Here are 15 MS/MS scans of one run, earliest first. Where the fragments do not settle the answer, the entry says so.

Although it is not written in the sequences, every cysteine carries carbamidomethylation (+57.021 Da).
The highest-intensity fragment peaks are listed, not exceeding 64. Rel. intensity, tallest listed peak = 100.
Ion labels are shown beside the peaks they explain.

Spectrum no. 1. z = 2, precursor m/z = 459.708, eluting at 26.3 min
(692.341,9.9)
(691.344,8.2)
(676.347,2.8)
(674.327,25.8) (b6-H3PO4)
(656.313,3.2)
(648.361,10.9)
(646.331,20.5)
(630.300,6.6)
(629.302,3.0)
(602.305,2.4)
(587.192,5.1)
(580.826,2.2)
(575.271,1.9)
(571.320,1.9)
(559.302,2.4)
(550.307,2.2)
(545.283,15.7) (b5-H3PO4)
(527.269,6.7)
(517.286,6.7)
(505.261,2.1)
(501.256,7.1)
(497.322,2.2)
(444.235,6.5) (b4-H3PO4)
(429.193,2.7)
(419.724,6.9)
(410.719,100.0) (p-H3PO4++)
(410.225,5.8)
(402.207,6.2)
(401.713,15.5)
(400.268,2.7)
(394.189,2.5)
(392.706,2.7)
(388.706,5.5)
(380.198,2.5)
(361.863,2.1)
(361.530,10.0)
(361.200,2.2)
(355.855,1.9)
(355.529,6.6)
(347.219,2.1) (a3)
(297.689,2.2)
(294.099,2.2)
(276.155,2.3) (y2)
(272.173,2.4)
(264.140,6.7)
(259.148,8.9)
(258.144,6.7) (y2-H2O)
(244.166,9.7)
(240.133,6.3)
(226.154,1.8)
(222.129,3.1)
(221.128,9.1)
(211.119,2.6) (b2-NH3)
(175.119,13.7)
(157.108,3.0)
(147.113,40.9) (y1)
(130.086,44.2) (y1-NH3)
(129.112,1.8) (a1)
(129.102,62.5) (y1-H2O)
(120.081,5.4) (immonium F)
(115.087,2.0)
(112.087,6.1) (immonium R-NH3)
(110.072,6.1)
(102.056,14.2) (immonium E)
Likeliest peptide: RAFS[Phospho]TEK (moderate, 80%) or RAFST[Phospho]EK (very weak, 15%)

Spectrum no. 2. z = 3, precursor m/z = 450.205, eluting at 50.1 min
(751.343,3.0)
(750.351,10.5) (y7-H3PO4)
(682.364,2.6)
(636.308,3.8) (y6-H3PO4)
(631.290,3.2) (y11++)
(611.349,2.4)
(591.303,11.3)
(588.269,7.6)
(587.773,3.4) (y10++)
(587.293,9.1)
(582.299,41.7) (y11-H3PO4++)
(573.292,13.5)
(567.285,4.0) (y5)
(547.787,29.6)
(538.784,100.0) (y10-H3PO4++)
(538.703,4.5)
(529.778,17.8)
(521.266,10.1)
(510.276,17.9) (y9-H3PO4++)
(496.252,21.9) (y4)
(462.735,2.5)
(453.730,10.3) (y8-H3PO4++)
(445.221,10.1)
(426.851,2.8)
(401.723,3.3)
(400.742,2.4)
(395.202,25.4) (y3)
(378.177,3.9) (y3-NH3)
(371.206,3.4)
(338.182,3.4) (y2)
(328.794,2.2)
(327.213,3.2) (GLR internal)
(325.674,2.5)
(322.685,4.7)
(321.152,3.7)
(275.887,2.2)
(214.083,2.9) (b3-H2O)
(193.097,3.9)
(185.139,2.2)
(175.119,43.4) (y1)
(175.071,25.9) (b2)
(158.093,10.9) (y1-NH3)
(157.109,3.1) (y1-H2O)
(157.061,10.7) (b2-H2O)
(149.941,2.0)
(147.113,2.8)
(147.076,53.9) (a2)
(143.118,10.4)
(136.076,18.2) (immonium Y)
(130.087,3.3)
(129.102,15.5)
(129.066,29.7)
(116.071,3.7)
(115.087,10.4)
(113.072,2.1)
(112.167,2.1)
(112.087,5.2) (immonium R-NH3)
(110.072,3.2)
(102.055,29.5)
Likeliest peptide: SSGLRNS[Phospho]ATGYR (very strong, 99%)
Cleavages seen: 7 of 11

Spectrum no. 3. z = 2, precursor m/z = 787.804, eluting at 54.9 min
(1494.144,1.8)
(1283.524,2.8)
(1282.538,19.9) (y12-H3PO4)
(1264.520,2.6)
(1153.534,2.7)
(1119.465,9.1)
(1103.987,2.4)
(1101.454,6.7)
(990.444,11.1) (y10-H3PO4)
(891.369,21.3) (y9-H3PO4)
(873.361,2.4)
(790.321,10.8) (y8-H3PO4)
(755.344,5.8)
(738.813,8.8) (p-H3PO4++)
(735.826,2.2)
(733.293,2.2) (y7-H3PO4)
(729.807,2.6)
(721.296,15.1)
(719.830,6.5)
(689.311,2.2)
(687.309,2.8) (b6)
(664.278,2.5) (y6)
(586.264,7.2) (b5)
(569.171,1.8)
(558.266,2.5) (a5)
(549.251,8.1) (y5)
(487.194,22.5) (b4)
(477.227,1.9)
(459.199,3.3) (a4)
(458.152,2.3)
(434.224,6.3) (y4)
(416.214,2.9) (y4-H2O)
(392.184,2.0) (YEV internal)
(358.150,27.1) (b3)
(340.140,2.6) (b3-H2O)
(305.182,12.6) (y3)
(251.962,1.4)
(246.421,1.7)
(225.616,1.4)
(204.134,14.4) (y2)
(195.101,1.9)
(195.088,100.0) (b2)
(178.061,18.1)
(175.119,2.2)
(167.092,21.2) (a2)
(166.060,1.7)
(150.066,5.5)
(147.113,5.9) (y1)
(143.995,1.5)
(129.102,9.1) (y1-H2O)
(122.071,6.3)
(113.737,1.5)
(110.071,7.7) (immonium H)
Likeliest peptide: GHYEVTGS[Phospho]DDETGK (very strong, 99%)
Cleavages seen: 11 of 13

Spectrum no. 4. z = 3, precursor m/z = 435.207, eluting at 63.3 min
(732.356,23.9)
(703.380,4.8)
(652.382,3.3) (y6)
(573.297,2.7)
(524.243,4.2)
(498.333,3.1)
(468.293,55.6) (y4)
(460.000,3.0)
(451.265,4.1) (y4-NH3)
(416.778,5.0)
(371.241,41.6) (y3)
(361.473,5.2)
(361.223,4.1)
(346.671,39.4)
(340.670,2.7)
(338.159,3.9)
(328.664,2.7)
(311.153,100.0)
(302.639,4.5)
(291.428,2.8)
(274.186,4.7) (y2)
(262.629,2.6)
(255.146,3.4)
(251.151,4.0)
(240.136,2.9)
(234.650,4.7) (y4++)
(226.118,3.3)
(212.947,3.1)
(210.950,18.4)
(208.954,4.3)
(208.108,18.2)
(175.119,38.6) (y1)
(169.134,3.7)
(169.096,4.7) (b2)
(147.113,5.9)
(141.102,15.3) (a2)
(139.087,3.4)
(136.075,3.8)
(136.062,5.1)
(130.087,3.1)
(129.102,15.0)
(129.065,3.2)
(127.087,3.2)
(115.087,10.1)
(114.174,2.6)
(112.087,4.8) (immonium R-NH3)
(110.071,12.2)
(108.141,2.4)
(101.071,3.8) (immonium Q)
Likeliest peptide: APQTS[Phospho]SSPPPVR (very weak, 30%) or APQTSS[Phospho]SPPPVR (very weak, 30%) or APQTSSS[Phospho]PPPVR (very weak, 20%) or APQT[Phospho]SSSPPPVR (very weak, 15%)

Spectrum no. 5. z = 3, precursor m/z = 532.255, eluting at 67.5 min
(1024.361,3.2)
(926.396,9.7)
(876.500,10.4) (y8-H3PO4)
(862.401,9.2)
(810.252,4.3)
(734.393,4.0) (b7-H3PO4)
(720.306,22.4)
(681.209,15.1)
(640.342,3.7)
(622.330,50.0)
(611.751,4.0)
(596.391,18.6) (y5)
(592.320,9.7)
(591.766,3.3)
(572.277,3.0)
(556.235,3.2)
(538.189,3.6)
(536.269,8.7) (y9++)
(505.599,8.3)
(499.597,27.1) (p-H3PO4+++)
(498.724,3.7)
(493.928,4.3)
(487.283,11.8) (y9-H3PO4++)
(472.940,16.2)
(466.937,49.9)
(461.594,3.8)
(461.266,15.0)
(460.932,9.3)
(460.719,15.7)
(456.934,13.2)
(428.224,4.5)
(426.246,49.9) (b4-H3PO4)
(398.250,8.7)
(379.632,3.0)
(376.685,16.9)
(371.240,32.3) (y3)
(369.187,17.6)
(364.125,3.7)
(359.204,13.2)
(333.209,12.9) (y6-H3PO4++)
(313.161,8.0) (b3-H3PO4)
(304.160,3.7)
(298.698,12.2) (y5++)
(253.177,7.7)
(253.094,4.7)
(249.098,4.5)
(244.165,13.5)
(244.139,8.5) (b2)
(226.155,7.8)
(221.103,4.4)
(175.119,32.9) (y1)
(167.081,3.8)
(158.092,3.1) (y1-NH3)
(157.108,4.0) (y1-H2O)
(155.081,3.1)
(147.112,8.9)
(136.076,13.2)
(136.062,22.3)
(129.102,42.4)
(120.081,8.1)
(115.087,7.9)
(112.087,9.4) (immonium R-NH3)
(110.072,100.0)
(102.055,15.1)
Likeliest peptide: RSS[Phospho]LPPNS[Phospho]PKPVR (strong, 90%) or RS[Phospho]SLPPNS[Phospho]PKPVR (very weak, 10%)
Cleavages seen: 5 of 12

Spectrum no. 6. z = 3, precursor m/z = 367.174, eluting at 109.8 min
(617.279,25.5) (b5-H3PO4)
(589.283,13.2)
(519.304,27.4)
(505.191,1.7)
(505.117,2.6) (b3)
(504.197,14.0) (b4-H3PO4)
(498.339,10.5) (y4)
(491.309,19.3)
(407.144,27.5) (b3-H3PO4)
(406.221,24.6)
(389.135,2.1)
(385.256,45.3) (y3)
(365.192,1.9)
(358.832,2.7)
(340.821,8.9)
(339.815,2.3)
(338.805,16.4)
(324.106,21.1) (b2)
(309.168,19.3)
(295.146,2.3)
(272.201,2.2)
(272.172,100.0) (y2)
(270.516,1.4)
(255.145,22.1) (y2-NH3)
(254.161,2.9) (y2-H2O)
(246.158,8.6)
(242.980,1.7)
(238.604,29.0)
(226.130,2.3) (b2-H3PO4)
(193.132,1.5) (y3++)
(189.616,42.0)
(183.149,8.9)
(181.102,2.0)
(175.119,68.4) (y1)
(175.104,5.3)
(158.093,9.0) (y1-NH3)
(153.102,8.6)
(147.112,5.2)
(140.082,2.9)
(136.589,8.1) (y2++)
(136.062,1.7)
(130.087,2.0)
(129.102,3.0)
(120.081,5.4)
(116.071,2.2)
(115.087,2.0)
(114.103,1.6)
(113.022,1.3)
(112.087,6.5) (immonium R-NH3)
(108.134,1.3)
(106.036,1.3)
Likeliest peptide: S[Phospho]RT[Phospho]PLLPR (very strong, 99%)
Cleavages seen: 6 of 7

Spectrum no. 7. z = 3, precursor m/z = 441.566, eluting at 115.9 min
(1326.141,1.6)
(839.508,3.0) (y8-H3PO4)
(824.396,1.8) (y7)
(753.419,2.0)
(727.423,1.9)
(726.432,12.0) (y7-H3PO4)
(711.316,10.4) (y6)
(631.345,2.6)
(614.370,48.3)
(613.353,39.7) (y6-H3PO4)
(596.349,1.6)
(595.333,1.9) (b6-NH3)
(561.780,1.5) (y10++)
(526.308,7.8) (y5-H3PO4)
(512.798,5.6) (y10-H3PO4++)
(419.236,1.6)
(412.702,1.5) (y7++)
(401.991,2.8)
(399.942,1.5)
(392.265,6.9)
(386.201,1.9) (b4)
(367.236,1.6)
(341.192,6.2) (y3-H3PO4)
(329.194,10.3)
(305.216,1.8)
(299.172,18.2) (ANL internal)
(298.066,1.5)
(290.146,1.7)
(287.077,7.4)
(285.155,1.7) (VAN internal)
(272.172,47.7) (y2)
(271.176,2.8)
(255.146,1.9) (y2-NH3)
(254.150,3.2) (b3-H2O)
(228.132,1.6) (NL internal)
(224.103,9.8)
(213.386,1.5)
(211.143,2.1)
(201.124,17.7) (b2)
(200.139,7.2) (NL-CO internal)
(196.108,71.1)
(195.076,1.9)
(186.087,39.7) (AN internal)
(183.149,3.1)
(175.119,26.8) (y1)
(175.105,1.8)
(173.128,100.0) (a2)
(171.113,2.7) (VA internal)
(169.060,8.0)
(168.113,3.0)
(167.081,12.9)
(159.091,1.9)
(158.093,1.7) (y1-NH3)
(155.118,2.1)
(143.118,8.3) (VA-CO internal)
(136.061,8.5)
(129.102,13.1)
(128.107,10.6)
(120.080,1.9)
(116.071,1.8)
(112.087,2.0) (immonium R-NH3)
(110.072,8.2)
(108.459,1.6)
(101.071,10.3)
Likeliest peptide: TVANLLSGKS[Phospho]PR (very strong, 99%)
Cleavages seen: 6 of 11

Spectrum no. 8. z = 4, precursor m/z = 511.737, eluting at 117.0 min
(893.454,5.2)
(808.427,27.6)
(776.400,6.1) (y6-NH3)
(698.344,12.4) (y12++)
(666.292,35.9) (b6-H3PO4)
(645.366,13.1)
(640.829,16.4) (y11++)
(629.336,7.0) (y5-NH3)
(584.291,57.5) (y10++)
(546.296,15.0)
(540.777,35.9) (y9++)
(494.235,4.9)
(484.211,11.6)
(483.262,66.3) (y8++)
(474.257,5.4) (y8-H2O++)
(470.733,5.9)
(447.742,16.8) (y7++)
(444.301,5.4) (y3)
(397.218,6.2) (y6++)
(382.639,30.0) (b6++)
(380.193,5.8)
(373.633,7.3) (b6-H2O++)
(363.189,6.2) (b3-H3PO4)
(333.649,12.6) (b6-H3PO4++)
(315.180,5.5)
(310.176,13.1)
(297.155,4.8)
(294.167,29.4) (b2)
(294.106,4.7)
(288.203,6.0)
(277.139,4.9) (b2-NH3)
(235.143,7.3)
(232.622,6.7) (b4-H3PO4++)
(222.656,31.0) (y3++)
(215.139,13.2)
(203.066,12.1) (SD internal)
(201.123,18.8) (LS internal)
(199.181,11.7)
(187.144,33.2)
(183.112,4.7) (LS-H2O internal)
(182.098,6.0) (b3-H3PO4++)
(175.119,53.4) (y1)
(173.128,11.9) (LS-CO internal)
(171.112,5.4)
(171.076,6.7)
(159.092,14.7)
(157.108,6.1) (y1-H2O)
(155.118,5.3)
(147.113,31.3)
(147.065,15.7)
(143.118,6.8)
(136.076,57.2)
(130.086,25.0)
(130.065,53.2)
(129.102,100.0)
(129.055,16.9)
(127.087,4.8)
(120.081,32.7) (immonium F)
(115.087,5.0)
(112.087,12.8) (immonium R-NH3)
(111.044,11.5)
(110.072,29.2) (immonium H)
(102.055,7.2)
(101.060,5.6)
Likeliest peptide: RHS[Phospho]TSDLSDATFSDIRR (strong, 90%)
Cleavages seen: 10 of 16

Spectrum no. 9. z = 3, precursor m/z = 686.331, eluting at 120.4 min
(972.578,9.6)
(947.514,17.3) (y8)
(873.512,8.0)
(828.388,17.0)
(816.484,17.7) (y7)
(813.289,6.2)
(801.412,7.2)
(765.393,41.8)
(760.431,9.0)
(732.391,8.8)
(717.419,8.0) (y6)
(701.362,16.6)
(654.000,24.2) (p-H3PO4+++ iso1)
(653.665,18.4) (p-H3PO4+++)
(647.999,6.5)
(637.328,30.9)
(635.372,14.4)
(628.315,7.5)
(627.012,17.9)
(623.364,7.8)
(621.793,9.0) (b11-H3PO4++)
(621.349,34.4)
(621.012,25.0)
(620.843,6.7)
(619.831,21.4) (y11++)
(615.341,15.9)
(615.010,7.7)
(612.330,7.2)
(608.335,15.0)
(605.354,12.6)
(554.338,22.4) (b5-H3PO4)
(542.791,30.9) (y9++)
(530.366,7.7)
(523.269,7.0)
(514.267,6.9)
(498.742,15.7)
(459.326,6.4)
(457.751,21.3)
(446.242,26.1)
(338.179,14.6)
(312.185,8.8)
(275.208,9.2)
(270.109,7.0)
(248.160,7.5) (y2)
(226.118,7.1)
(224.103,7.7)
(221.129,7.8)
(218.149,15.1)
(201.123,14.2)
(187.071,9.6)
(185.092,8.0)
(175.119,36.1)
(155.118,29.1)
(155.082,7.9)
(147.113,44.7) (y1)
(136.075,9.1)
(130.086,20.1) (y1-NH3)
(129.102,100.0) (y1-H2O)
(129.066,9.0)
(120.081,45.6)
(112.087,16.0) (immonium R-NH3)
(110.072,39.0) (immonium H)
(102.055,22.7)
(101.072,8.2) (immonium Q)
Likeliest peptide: RISS[Phospho]KS[Phospho]PGHMVILDQTK (weak, 60%) or RIS[Phospho]SKS[Phospho]PGHMVILDQTK (weak, 40%)

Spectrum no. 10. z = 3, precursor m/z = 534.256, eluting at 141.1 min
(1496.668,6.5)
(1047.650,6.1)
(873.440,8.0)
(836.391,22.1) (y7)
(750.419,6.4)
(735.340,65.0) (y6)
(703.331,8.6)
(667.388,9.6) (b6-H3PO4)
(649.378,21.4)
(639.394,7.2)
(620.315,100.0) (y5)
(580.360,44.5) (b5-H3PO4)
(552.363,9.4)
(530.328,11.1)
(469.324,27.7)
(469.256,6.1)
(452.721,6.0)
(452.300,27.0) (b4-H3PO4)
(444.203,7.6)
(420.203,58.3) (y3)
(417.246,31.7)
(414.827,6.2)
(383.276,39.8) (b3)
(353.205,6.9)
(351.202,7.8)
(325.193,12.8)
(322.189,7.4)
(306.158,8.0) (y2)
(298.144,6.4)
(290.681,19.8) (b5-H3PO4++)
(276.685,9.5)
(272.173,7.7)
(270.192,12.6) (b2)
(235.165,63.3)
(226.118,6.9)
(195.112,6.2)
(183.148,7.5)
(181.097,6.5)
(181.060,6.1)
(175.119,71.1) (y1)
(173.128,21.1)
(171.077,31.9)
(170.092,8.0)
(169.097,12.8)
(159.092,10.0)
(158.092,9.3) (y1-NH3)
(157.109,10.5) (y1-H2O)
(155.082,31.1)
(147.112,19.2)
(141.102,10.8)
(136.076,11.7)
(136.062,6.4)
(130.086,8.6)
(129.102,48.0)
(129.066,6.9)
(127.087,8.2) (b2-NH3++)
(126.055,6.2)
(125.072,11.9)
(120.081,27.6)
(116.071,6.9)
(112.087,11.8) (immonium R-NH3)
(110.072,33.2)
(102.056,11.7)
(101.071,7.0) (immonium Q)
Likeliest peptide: RILS[Phospho]QSTDSLNMR (very strong, 98%)
Cleavages seen: 8 of 12

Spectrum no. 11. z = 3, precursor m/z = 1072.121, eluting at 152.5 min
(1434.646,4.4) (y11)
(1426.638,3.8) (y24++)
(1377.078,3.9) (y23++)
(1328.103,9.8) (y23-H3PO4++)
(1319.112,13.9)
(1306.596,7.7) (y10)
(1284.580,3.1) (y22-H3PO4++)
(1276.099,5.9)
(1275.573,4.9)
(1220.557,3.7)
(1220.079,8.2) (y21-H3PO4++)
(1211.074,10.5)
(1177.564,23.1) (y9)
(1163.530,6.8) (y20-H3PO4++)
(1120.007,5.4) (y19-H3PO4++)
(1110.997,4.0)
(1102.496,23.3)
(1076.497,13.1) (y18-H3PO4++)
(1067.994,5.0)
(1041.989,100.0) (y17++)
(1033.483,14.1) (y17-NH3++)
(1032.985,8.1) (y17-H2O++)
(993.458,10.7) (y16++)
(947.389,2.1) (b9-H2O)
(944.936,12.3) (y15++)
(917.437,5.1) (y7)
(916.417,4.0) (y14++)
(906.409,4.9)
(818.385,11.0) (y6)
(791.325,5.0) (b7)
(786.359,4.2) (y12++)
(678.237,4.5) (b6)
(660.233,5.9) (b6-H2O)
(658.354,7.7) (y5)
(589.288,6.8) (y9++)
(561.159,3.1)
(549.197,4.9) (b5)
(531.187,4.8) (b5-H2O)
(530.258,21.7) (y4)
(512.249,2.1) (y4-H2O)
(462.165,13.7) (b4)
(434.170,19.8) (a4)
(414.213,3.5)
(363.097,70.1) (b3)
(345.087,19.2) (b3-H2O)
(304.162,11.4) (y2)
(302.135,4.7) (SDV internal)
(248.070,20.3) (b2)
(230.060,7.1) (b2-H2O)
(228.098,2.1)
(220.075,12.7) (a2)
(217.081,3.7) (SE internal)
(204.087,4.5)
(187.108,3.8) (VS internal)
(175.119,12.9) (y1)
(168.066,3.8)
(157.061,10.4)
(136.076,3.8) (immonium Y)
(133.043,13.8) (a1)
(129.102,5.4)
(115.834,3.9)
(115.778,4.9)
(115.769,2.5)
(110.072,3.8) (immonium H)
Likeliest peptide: CSDVSELSSS[Phospho]PPGPYHQEPYVCKPEER (very strong, 98%)
Cleavages seen: 20 of 26

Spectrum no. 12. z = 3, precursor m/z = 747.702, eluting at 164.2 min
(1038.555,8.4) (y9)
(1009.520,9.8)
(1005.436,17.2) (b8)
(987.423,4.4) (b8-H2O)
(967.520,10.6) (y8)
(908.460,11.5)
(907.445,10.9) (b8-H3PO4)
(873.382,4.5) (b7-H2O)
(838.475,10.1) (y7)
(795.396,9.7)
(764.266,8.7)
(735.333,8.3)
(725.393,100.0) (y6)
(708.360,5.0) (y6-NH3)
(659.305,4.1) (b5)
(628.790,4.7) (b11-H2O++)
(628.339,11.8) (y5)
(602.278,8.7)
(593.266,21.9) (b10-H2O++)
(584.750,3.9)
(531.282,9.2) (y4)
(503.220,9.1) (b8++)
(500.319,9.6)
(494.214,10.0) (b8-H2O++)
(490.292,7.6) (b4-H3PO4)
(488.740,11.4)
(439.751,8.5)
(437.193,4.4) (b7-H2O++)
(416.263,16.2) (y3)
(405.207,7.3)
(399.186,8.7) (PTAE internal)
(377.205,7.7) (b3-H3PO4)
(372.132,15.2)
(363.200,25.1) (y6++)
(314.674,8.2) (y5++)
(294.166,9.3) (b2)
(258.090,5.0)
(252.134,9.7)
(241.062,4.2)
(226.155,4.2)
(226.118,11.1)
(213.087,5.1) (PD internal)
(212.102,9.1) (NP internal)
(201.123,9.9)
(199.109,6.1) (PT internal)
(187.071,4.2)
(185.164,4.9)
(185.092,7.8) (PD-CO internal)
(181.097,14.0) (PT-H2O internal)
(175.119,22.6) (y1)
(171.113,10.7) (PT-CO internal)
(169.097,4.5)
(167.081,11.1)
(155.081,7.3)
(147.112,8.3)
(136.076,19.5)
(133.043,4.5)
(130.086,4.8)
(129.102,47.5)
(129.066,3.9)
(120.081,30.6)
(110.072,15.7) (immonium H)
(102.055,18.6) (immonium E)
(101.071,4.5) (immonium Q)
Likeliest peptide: RHT[Phospho]LAMTNPTAEIPPDLQR (very strong, 98%)
Cleavages seen: 11 of 18

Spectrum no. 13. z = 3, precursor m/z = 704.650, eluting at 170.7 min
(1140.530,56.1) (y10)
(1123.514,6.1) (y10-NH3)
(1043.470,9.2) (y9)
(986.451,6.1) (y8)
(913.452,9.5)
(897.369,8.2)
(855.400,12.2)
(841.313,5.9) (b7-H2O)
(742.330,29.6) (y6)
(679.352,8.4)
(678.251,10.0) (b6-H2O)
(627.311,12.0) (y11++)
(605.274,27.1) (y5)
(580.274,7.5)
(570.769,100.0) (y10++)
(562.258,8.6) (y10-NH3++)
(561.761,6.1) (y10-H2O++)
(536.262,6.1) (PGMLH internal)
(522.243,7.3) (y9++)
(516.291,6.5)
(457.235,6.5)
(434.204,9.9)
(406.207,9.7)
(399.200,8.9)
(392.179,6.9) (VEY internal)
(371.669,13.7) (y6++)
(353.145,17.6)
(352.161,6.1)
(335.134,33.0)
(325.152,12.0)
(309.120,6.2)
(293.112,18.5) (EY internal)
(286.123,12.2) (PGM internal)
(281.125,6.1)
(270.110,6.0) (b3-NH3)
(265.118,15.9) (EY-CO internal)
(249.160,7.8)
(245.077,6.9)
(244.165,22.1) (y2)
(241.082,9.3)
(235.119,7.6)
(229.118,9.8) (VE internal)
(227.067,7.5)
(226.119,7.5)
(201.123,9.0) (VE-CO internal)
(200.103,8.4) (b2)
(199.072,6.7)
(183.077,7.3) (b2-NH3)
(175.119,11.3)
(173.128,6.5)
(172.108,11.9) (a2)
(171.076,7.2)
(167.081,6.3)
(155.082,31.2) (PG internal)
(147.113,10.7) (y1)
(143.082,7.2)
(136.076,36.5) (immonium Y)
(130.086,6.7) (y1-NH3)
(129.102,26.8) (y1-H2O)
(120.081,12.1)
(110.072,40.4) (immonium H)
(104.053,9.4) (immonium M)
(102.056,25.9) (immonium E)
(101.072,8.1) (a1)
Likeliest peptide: QAST[Phospho]VEYLPGMLHSNCPK (moderate, 80%) or QAS[Phospho]TVEYLPGMLHSNCPK (very weak, 15%)

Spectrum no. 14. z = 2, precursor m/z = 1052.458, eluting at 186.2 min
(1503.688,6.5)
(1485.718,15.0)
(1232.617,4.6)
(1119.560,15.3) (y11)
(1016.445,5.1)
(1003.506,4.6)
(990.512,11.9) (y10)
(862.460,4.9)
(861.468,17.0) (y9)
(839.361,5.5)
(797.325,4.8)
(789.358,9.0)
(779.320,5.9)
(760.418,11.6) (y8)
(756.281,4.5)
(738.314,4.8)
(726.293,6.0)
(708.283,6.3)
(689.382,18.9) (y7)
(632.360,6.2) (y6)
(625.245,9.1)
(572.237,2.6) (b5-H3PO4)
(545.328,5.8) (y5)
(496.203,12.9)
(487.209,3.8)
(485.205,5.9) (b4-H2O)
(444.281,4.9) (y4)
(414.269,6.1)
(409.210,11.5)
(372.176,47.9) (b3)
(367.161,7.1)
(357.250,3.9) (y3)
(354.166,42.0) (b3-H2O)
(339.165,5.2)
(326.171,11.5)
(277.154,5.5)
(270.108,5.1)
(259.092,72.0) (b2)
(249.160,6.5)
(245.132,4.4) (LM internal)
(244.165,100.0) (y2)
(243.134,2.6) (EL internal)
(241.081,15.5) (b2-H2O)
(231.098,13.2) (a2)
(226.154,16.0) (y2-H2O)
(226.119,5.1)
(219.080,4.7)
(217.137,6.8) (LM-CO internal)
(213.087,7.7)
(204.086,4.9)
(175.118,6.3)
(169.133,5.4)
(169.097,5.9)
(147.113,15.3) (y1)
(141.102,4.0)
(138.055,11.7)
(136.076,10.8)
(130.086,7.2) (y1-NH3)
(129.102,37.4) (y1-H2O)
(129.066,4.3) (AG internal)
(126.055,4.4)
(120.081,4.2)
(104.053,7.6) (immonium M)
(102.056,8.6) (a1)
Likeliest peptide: EELMS[Phospho]SDLEETAGSTSIPK (weak, 50%) or EELMSS[Phospho]DLEETAGSTSIPK (weak, 45%)

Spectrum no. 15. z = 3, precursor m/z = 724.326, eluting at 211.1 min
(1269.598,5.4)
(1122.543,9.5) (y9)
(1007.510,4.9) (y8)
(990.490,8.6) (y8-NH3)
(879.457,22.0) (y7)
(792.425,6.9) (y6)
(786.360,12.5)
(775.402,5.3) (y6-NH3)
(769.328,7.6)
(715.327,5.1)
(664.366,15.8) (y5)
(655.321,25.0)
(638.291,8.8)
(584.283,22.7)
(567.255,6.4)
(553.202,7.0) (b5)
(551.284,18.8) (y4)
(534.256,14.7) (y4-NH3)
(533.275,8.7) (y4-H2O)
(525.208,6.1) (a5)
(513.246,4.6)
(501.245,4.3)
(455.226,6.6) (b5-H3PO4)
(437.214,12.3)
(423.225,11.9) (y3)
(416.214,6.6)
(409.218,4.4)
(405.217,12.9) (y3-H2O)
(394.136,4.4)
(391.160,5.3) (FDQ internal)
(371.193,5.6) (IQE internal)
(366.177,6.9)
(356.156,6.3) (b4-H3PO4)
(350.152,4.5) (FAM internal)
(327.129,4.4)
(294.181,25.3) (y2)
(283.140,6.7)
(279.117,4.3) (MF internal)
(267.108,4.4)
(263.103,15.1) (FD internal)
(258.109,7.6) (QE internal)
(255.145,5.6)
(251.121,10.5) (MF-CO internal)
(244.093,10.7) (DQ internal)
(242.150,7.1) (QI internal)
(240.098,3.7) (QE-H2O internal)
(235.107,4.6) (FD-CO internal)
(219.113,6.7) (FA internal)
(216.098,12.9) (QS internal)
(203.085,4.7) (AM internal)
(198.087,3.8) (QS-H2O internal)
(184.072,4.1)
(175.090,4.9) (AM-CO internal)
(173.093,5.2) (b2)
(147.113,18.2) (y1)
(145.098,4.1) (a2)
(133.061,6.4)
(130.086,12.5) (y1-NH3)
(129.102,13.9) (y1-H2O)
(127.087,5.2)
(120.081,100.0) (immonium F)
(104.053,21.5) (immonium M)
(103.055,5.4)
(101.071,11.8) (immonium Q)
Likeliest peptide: ATS[Phospho]NVFAMFDQSQIQEFK (strong, 95%) or AT[Phospho]SNVFAMFDQSQIQEFK (very weak, 5%)
Cleavages seen: 11 of 17

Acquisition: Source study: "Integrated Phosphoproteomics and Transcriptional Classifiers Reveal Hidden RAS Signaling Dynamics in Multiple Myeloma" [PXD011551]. The material is from Homo sapiens. Sample conditions: health: multiple myeloma; strain: AMO-1; extract: phosphopeptide enrichment (Fe3+-IMAC). Protein digestion was performed with trypsin. The peptide ions were fragmented by HCD; the mass spectrometer was Q Exactive Plus.